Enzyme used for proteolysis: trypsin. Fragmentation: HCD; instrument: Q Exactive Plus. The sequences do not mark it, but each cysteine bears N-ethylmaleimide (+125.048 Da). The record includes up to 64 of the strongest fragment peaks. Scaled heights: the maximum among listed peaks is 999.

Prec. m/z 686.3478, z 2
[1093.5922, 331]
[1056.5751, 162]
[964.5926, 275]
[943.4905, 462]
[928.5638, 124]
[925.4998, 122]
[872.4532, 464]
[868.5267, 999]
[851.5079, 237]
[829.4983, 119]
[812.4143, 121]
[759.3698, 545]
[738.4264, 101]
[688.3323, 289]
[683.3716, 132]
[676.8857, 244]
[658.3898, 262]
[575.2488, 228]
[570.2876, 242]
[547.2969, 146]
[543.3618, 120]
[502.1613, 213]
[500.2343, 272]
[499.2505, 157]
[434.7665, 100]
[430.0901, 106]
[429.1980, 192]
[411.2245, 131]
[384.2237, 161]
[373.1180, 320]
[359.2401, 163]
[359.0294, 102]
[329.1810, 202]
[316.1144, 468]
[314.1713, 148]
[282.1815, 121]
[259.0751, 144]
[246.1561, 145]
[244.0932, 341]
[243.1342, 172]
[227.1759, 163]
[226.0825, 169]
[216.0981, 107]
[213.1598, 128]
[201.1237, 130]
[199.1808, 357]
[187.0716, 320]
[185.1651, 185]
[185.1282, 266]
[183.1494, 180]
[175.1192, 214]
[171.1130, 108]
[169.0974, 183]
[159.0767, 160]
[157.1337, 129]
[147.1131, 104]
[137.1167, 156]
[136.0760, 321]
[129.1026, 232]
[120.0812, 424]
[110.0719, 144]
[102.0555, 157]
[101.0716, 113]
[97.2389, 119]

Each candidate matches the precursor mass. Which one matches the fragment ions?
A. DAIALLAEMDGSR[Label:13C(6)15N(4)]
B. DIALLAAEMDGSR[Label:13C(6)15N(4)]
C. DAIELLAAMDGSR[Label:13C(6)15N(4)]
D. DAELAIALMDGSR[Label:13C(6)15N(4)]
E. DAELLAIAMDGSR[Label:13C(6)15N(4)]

Candidate D. Ion matches (b and y): 4 for A, 3 for B, 6 for C, 12 for D and 9 for E.

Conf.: 0.99
Fragment annotation: 102.0555 is immonium E, 159.0767 is a2, 185.1282 is y1, 187.0716 is b2, 314.1713 is internal AEL, 316.1144 is b3, 329.1810 is y3, 429.1980 is b4, 500.2343 is b5, 575.2488 is y5, 688.3323 is y6, 759.3698 is y7, 872.4532 is y8, 943.4905 is y9, 1056.5751 is y10